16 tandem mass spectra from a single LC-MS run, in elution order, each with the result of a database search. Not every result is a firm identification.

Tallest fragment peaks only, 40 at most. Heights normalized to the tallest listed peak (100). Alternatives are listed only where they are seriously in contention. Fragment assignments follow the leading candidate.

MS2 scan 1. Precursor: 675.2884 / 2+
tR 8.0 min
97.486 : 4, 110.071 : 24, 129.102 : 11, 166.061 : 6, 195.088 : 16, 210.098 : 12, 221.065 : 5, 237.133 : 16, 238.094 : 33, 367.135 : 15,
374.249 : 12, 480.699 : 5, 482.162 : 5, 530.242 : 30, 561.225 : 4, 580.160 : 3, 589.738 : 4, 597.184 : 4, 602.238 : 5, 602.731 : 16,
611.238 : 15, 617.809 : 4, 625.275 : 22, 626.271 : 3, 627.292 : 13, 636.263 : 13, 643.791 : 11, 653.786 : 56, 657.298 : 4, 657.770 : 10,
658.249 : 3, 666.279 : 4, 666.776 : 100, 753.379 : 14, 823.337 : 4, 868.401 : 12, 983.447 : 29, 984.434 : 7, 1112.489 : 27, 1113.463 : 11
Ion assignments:
- prec-NH3++, 666.776
- b2, 238.094
- y8, 983.447
- y9, 1112.489
- Imm-H, 110.071
- y10++, 625.275
- b3, 367.135
- y6, 753.379
- y3, 374.249
- a2, 210.098
- y7, 868.401
- y1-H2O, 129.102
- b4, 482.162
- b10++, 602.238
- prec-H2O++, 666.279
- b5, 597.184
Proposed peptide: [Carbamyl]-GHEDDSYEARK - 99%
Matched intensity: 56%
Cleavages seen: 7 of 10
Source protein: Activity-dependent neuroprotector homeobox protein (ADNP, Q9H2P0)
Organism: Homo sapiens
Neutral mass: 1348.562 Da
Stretches of unproven order: S6-E8, A9-R10

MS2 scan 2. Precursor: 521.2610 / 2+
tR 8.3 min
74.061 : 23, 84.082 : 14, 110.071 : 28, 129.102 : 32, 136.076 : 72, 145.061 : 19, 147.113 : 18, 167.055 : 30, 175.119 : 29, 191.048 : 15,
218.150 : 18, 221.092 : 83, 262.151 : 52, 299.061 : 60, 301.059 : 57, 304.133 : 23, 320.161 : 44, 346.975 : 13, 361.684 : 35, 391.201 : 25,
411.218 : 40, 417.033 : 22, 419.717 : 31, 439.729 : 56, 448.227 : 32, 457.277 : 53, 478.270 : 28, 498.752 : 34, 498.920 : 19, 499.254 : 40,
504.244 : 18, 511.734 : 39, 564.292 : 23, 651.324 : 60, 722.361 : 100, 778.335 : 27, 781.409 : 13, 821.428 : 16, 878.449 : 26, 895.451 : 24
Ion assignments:
- y6, 722.361
- b2, 221.092
- Imm-Y, 136.076
- y5, 651.324
- y8++, 439.729
- b3, 320.161
- y7++, 411.218
- y6++, 361.684
- y1-H2O, 129.102
- y8, 878.449
- b4, 391.201
- Imm-T, 74.061
- y4, 564.292
- y1, 147.113
- y7, 821.428
- Imm-K-NH3, 84.082
Proposed peptide: YGVASTC[Carbamidomethyl]RK - 99%
Matched intensity: 48%
Cleavages seen: 6 of 8
Source protein: Major centromere autoantigen B (CENPB, P07199)
Organism: Homo sapiens
Neutral mass: 1040.507 Da
Stretches of unproven order: T6-R8

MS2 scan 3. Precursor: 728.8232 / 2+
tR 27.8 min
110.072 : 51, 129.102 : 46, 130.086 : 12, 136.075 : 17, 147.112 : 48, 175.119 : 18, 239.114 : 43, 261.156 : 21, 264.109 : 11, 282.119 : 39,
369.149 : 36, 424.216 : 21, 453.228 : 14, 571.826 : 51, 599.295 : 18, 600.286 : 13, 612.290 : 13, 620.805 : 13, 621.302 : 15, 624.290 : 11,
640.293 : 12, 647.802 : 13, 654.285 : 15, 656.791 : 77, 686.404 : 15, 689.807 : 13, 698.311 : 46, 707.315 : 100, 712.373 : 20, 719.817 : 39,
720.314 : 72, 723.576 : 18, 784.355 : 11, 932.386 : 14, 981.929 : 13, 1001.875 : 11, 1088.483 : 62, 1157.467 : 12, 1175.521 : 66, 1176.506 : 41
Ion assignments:
- y11++, 656.791
- prec-NH3++, 720.314
- y10, 1175.521
- y9, 1088.483
- Imm-H, 110.072
- y1, 147.112
- y1-H2O, 129.102
- b2, 282.119
- prec-H2O++, 719.817
- b3, 369.149
- y2, 261.156
- y3, 424.216
- Imm-Y, 136.075
- b6, 654.285
- y7, 932.386
- y1-NH3, 130.086
- y5, 640.293
- b2-H2O, 264.109
Proposed peptide: [Carbamyl]-THSGVEYSEYNK - 99%
Matched intensity: 56%
Cleavages seen: 9 of 11
Source protein: Zinc finger protein 1 homolog (ZFP1, Q6P2D0)
Organism: Homo sapiens
Neutral mass: 1455.632 Da
Stretches of unproven order: G4-V5, S8-E9

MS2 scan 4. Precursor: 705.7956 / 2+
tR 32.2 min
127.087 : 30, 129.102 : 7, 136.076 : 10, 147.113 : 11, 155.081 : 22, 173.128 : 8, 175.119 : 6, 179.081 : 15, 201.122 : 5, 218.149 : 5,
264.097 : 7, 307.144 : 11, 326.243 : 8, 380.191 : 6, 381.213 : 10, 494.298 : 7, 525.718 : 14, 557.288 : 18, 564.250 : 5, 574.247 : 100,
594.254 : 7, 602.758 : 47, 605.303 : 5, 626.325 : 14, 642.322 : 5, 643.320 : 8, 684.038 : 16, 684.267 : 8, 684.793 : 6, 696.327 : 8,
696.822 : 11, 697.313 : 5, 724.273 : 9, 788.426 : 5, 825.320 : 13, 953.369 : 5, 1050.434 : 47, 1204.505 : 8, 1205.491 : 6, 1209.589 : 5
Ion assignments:
- y9++, 574.247
- y8, 1050.434
- y10++, 602.758
- internal GP-CO, 127.087
- internal GP, 155.081
- a1, 179.081
- y8++, 525.718
- y6, 825.320
- y2, 307.144
- y1, 147.113
- Imm-Y, 136.076
- y5, 724.273
- y10, 1204.505
- y1-H2O, 129.102
- b2, 264.097
- internal GPPQ, 380.191
- y4, 564.250
Proposed peptide: [Carbamyl]-YGPPQTC[Carbamidomethyl]EQC[Carbamidomethyl]K - 99%
Matched intensity: 67%
Cleavages seen: 8 of 10
Source protein: Protein FAM76B (FAM76B, Q5HYJ3)
Organism: Homo sapiens
Neutral mass: 1409.577 Da
Stretches of unproven order: P4-Q5, E8-Q9

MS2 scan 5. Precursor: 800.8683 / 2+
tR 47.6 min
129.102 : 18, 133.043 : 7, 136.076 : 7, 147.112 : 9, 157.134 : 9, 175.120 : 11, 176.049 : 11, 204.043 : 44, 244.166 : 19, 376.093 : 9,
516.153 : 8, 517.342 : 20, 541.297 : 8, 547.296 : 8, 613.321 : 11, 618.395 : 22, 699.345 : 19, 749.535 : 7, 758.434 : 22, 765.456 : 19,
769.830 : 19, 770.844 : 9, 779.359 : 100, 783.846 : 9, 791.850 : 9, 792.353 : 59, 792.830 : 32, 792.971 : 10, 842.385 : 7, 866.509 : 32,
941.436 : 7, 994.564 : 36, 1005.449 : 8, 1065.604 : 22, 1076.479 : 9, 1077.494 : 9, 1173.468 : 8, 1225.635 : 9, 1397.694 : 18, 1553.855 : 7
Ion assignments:
- prec-NH3++, 792.353
- b1, 204.043
- y8, 994.564
- y7, 866.509
- y5, 618.395
- y9, 1065.604
- y4, 517.342
- y12++, 699.345
- y6, 765.456
- y12, 1397.694
- y1-H2O, 129.102
- a1, 176.049
- y10++, 613.321
- b3, 376.093
- y10, 1225.635
- y1, 147.112
- prec-H2O++, 791.850
- Imm-C(cam), 133.043
Proposed peptide: [Carbamyl]-C[Carbamidomethyl]GDC[Carbamidomethyl]AQTFTTLRK - 99%
Matched intensity: 53%
Cleavages seen: 9 of 12
Source protein: Zinc finger and BTB domain-containing protein 4 (ZBTB4, Q9P1Z0)
Organism: Homo sapiens
Neutral mass: 1599.722 Da
Stretches of unproven order: G2-D3, T10-R12

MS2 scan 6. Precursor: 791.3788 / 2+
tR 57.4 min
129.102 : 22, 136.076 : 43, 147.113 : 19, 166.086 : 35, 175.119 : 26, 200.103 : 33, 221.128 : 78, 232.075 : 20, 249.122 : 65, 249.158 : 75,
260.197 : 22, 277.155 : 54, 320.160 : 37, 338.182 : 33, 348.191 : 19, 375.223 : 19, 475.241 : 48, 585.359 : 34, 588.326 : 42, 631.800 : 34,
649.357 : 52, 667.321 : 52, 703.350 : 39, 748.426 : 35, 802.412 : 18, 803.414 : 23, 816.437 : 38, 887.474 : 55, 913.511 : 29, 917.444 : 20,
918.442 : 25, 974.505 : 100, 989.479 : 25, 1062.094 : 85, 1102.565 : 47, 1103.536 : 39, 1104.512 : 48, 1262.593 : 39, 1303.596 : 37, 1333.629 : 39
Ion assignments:
- y8, 974.505
- a2, 221.128
- b2, 249.122
- y7, 887.474
- y11++, 667.321
- y3, 475.241
- y9, 1102.565
- Imm-Y, 136.076
- y4, 588.326
- y11, 1333.629
- y5, 703.350
- y10, 1262.593
- y6, 816.437
- b3, 320.160
- y10++, 631.800
- y2, 338.182
- y1, 175.119
- internal AC[Carbamidomethyl], 232.075
Proposed peptide: TFAC[Carbamidomethyl]QSALDIHYR - 99%
Matched intensity: 52%
Cleavages seen: 11 of 12
Source protein: Sal-like protein 1 (SALL1, Q9NSC2)
Organism: Homo sapiens
Neutral mass: 1580.743 Da
Stretches of unproven order: T1-F2

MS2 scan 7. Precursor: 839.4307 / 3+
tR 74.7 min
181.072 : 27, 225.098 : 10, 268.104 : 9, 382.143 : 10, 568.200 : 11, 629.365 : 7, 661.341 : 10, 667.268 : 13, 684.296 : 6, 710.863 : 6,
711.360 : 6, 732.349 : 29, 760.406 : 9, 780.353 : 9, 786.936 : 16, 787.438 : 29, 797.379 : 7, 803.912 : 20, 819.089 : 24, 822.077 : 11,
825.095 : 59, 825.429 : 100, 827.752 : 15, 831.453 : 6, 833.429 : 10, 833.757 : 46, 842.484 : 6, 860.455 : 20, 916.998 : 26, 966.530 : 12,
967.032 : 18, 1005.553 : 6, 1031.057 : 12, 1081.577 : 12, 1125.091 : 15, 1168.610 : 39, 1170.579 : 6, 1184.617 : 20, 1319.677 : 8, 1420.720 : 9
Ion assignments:
- prec-NH3+++, 833.757
- y22++, 1168.610
- b1, 181.072
- y17++, 916.998
- y16++, 860.455
- y15++, 803.912
- y18++ iso1, 967.032
- y21++, 1125.091
- y20++, 1081.577
- y18++, 966.530
- y19++, 1031.057
- prec-H2O+++, 833.429
- b2, 268.104
- y13, 1420.720
- y12, 1319.677
- y6, 629.365
- b7, 797.379
- b6, 684.296
- y8, 842.484
- y13++ iso1, 711.360
- y13++, 710.863
- y9, 1005.553
Proposed peptide: [Carbamyl]-HSSTEVLLSVTGEQYGRPISGQK - 99%
Matched intensity: 46%
Cleavages seen: 13 of 22
Source protein: Stromal cell-derived factor 2 (SDF2, Q99470)
Organism: Homo sapiens
Neutral mass: 2515.270 Da
Stretches of unproven order: S9-V10, G12-Q14, G16-R17, P18-K23

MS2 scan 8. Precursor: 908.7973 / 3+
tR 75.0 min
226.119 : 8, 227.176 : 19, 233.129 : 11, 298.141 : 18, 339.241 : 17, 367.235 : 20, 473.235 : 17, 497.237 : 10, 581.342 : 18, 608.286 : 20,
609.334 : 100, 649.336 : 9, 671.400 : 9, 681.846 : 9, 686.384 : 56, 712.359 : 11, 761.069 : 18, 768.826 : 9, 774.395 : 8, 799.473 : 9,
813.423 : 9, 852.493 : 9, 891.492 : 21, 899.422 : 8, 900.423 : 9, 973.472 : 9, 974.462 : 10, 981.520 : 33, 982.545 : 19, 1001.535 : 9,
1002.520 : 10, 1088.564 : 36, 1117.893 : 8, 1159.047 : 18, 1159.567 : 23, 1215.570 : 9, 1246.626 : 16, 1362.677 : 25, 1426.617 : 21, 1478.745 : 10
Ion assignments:
- y6, 686.384
- y10, 1088.564
- b10, 981.520
- b4, 367.235
- internal EPA, 298.141
- a4, 339.241
- y12, 1246.626
- internal PAEAQ, 497.237
- y7, 799.473
- b9, 852.493
- y9, 1001.535
Proposed peptide: LGPVPSSTIEPAEAQSASSDLPQNVTK with an M+1 precursor - 90%
Matched intensity: 33%
Cleavages seen: 8 of 26
Source protein: RNA-binding protein 26 (RBM26, Q5T8P6)
Organism: Homo sapiens
Neutral mass: 2723.370 Da (M+1 peak)
Stretches of unproven order: L1-V4, P5-I9, P11-Q15, S16-A17, S19-D20, P22-K27

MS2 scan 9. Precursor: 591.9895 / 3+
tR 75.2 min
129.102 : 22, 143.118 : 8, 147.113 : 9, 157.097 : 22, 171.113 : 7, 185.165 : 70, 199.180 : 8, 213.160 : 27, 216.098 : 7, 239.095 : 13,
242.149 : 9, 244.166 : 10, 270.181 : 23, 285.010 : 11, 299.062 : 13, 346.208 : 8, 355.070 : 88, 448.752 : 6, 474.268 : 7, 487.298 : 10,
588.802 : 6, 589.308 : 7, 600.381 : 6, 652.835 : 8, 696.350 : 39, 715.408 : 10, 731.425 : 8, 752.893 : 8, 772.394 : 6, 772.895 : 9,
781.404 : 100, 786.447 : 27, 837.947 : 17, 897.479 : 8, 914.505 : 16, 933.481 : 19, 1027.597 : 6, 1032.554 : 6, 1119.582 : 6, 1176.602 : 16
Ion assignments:
- y15++, 781.404
- a2, 185.165
- y13++, 696.350
- b2, 213.160
- b3, 270.181
- y1-H2O, 129.102
- y8, 933.481
- y16++, 837.947
- y11, 1176.602
- y2, 244.166
- y4, 487.298
- y15-NH3++, 772.895
- y1, 147.113
- y6, 731.425
- internal LG-CO, 143.118
- y12++, 652.835
- y14++, 752.893
- y11++ iso1, 589.308
- internal LG, 171.113
- internal SQ, 216.098
- y5, 600.381
- y9, 1032.554
- y11++, 588.802
- y15-H2O++, 772.394
- y10, 1119.582
Proposed peptide: VLGLSQGSVSDMLSRPK - 99%
Matched intensity: 64%
Cleavages seen: 14 of 16
Neutral mass: 1772.947 Da
Stretches of unproven order: S10-D11, S14-R15

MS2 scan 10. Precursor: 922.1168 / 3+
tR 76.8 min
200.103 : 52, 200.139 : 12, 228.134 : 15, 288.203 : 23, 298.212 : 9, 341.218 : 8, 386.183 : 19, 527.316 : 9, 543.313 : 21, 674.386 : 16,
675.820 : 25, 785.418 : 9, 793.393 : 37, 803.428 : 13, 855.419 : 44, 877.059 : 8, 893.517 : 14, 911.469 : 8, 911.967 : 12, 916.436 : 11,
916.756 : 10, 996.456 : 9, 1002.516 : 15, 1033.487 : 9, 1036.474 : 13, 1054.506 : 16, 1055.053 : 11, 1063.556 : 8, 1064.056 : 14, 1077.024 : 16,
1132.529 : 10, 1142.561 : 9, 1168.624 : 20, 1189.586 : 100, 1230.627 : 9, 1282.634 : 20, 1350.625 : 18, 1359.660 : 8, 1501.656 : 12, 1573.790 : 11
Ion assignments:
- y22++, 1189.586
- b2, 200.103
- y23+++, 855.419
- y22+++, 793.393
- y2, 288.203
- y23++, 1282.634
- b3, 386.183
- y20++, 1077.024
- y17++ iso1, 911.967
- y21-NH3++, 1132.529
- internal LNL, 341.218
- y17++, 911.469
Proposed peptide: AQWPQSEDEGPLNLTSGPEPARDIR with an M+1 precursor - 60%
Neutral mass: 2763.329 Da (M+1 peak)

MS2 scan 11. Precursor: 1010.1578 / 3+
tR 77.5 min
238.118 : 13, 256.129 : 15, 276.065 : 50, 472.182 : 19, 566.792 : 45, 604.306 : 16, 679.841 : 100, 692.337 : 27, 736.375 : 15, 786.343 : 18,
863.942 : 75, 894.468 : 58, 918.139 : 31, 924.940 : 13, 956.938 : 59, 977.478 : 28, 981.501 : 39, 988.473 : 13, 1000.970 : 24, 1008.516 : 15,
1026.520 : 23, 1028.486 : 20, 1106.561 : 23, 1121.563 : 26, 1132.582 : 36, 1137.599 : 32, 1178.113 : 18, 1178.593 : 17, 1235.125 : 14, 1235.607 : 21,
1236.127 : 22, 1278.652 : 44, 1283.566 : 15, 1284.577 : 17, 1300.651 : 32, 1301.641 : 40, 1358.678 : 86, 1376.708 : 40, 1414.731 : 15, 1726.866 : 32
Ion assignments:
- y13++, 679.841
- y13, 1358.678
- y17++, 863.942
- b2, 276.065
- y11++, 566.792
- y25++, 1278.652
- y27++, 1376.708
- y11, 1132.582
- y17, 1726.866
- y27+++, 918.139
- y22++, 1121.563
- b4, 472.182
- b7, 786.343
- y23++, 1178.113
- b12-NH3, 1284.577
- internal PSA, 256.129
- y14++, 736.375
- b12-H2O, 1283.566
- y24++, 1235.125
- internal PSA-H2O, 238.118
Proposed peptide: DC[Carbamidomethyl]PVSNINNSSIPSALPEPMTASEAAARK with an M+1 precursor - 90%
Matched intensity: 57%
Cleavages seen: 9 of 28
Source protein: BMP-2-inducible protein kinase (BMP2K, Q9NSY1)
Organism: Homo sapiens
Neutral mass: 3027.452 Da (M+1 peak)
Stretches of unproven order: D1-C2, P3-V4, N8-I12, P13-A15, P17-E18, P19-K29

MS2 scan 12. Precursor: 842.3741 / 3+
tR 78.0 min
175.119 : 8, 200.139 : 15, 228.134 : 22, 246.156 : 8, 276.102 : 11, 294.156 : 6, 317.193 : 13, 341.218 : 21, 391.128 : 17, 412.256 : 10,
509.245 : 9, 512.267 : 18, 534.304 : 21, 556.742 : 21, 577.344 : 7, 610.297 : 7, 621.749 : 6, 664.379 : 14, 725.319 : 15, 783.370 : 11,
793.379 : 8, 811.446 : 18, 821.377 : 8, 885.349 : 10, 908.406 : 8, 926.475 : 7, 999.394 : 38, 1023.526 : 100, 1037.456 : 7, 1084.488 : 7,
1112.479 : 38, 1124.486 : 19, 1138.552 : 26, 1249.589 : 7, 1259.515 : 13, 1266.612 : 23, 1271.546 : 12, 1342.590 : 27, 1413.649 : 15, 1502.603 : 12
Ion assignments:
- y9, 1023.526
- b9, 999.394
- b10, 1112.479
- y10, 1138.552
- y11, 1266.612
- internal NI, 228.134
- b10++, 556.742
- y9++, 512.267
- y7, 811.446
- internal M[Oxidation]QD, 391.128
- y12, 1413.649
- internal NI-CO, 200.139
- b7, 725.319
- y6, 664.379
- y3, 317.193
- b11, 1259.515
- b13, 1502.603
- internal M[Oxidation]Q, 276.102
- b8, 885.349
- b5, 509.245
- y2, 246.156
- y1, 175.119
- b6, 610.297
- y8, 926.475
- a10, 1084.488
- y11-NH3, 1249.589
- y5, 577.344
- b3, 294.156
- b11-NH3++, 621.749
Proposed peptide: HGVSQTDC[Carbamidomethyl]NIM[Oxidation]QDPDFSFLAAR - 99%
Matched intensity: 77%
Cleavages seen: 17 of 21
Source protein: Chromodomain-helicase-DNA-binding protein 8 (CHD8, Q9HCK8)
Organism: Homo sapiens
Neutral mass: 2524.100 Da
Stretches of unproven order: H1-V3, S4-Q5, F18-L19

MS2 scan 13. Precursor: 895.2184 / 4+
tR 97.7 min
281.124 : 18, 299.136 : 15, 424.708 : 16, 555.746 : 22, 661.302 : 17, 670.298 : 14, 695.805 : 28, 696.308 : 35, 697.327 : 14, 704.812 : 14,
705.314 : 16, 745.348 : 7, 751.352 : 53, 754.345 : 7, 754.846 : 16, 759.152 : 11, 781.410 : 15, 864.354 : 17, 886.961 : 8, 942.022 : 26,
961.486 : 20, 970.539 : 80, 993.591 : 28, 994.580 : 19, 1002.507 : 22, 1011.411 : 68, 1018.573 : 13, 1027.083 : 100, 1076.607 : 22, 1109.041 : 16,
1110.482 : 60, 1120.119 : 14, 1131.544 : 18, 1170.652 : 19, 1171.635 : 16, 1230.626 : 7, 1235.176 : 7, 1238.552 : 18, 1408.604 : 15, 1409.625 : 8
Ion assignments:
- y19++, 1027.083
- y18++, 970.539
- b9, 1011.411
- b10, 1110.482
- y9, 993.591
- y17++, 942.022
- y20++, 1076.607
- b10++, 555.746
- y22++, 1170.652
- b11, 1238.552
- b8, 864.354
- b12-H2O++, 661.302
- b14-NH3++, 754.846
- b13-NH3++, 705.314
- b13-H2O, 1408.604
- y21++, 1120.119
- b12++, 670.298
- b13-H2O++, 704.812
- y19-NH3++, 1018.573
- b14-H2O++, 754.345
Proposed peptide: [Gln->pyro-Glu]-QNHVTADDFVQTSVIGSNGYILNKPALQAQPLR - 90%
Matched intensity: 63%
Cleavages seen: 10 of 32
Source protein: Histone-lysine N-methyltransferase EHMT1 (EHMT1, Q9H9B1)
Organism: Homo sapiens
Neutral mass: 3576.844 Da
Stretches of unproven order: Q1-D8, S17-K24, P25-R33

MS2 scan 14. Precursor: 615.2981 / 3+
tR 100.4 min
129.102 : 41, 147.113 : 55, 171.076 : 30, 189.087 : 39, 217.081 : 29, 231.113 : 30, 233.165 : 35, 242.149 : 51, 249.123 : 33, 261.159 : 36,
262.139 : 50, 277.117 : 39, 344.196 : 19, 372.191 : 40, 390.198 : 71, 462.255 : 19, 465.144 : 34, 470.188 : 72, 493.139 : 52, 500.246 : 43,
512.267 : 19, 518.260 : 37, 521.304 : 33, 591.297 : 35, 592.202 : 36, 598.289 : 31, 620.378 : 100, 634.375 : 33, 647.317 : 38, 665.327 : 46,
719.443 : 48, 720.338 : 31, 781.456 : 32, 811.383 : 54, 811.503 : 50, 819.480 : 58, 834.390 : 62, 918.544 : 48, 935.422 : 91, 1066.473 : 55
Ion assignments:
- y8, 935.422
- b3, 390.198
- y7, 834.390
- y1, 147.113
- y9, 1066.473
- internal IQ, 242.149
- y2, 262.139
- b5, 665.327
- b4-H2O, 500.246
- y1-H2O, 129.102
- b3-H2O, 372.191
- b2, 277.117
- b5-H2O, 647.317
- b4, 518.260
- internal FI, 261.159
- y5, 591.297
- internal FI-CO, 233.165
- a2, 249.123
- y6, 720.338
- y4, 462.255
Proposed peptide: EFIQFLMTNEETVDK - 99%
Matched intensity: 52%
Cleavages seen: 12 of 14
Source protein: Zinc finger protein 644 (ZNF644, Q9H582)
Organism: Homo sapiens
Neutral mass: 1842.872 Da
Stretches of unproven order: E1-F2, T12-V13

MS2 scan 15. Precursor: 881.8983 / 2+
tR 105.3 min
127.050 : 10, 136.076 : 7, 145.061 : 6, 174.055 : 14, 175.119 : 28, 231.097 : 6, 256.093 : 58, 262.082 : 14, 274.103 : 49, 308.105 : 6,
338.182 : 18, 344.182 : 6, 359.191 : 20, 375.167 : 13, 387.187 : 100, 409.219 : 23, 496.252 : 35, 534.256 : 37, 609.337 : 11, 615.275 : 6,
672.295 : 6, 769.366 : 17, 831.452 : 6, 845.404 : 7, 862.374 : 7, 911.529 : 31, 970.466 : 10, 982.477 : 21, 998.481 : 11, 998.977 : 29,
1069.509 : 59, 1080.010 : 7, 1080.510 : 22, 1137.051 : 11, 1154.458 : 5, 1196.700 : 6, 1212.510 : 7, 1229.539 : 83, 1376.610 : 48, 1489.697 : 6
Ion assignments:
- b3, 387.187
- y10, 1229.539
- y9, 1069.509
- b2-H2O, 256.093
- b2, 274.103
- y11, 1376.610
- b4, 534.256
- y4, 496.252
- y1, 175.119
- y3, 409.219
- y8, 982.477
- a3, 359.191
- y2, 338.182
- y6, 769.366
- y5, 609.337
- Imm-Y, 136.076
- b7-H2O, 862.374
- y10-NH3, 1212.510
- internal FC[Carbamidomethyl], 308.105
- y12, 1489.697
- b1, 145.061
- y10++, 615.275
- b9, 1154.458
Proposed peptide: [Carbamyl]-TELFC[Carbamidomethyl]SVNC[Carbamidomethyl]LSAYR - 99%
Matched intensity: 76%
Cleavages seen: 12 of 13
Source protein: Zinc finger MYM-type protein 4 (ZMYM4, Q5VZL5)
Organism: Homo sapiens
Neutral mass: 1761.782 Da
Stretches of unproven order: V7-N8

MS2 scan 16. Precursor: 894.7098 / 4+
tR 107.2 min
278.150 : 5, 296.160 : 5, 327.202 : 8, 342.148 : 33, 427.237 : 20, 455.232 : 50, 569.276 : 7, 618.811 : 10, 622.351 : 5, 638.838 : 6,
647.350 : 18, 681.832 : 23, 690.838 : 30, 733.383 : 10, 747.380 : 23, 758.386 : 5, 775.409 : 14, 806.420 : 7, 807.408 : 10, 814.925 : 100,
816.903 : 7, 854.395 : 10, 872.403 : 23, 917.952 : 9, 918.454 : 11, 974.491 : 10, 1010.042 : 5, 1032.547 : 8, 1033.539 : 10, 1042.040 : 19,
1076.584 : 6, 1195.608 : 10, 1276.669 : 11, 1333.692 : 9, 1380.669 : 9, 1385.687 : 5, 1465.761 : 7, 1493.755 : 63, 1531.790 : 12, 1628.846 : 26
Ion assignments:
- y16++, 814.925
- b14, 1493.755
- internal IPPM[Oxidation], 455.232
- internal PPM[Oxidation], 342.148
- b13++, 690.838
- y16, 1628.846
- b14++, 747.380
- b13-H2O++, 681.832
- b7, 872.403
- y20++, 1042.040
- y6, 647.350
- y7, 775.409
- y15, 1531.790
- y12, 1276.669
- b17++ iso1, 918.454
- b7-H2O, 854.395
- b11++, 618.811
- b18++, 974.491
- y13, 1333.692
- b13, 1380.669
- b17++, 917.952
- y10, 1032.547
- b10++, 569.276
- a14, 1465.761
- y12++, 638.838
- y20-CH4SO++, 1010.042
- y7-NH3, 758.386
- internal PPT, 296.160
- internal PPT-H2O, 278.150
Proposed peptide: HSLFHSYPPAVSGIPPM[Oxidation]IPPTGPFGSLQGAFQPK - 90%
Matched intensity: 85%
Cleavages seen: 13 of 33
Source protein: Autism susceptibility gene 2 protein (AUTS2, Q8WXX7)
Organism: Homo sapiens
Neutral mass: 3574.810 Da
Stretches of unproven order: H1-Y7, P8-A10, S12-G13, P15-M17, P20-T21, P23-F24, G25-L27, G29-K34

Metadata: The material is from Homo sapiens. Recorded for this sample: strain: U2OS; treatment: untreated; time: 0 h; extract: His10-SUMO-2 conjugate purification (denaturing). The proteins had been digested by trypsin. Fragmentation method: HCD.